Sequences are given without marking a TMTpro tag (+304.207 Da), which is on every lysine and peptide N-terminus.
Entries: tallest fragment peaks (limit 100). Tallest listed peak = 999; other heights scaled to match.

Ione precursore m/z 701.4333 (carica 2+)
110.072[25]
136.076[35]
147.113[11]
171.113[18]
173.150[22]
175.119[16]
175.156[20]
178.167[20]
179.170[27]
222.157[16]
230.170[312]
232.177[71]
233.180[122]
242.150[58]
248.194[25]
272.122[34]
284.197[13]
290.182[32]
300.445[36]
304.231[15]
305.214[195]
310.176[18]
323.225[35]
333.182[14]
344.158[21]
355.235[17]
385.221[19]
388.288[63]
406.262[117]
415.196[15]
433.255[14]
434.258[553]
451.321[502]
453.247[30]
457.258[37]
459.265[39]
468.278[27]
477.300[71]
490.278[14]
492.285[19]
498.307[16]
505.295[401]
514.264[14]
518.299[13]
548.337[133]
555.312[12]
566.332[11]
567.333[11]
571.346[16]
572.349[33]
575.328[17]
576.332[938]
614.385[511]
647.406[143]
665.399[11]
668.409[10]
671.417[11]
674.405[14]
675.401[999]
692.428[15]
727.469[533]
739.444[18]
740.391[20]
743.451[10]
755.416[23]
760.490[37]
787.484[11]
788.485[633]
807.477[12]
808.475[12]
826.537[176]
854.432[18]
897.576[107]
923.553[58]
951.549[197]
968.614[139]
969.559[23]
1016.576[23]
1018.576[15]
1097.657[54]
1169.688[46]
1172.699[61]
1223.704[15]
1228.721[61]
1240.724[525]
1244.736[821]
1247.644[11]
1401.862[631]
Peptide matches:
1. EAAVLYK (prob. 0.99)
Theoretical neutral mass: 1400.8524 Da; Precursor error: -0.3 ppm; Matched intensity: 70%; Bond coverage: 6 of 6; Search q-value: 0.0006; From protein: Titin (TTN, Q8WZ42); Precursor neutral mass: 1400.852 Da; Residues whose order the peaks leave open: none
Fragment annotation:
675.401 b4
576.332 b3
788.485 b5
1401.862 precursor
434.258 b1
727.469 y3
614.385 y2
451.321 y1
505.295 b2
951.549 b6
305.214 intact tag
826.537 y4
647.406 a4
968.614 y6
548.337 a3
406.262 a1
897.576 y5
477.300 a2
923.553 a6
242.150 internal AAV
760.490 a5
136.076 imm Y
171.113 internal AV
355.235 internal AAVL
692.428 precursor-H2O^2
284.197 internal AVL

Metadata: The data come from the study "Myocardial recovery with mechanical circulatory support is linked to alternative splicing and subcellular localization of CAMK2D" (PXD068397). The sample was taken from Homo sapiens. The protease used was trypsin. MS instrument: Q Exactive HF-X. Peaks come from MaxQuant's processed lists, in which most multiply charged fragments are given as 1+.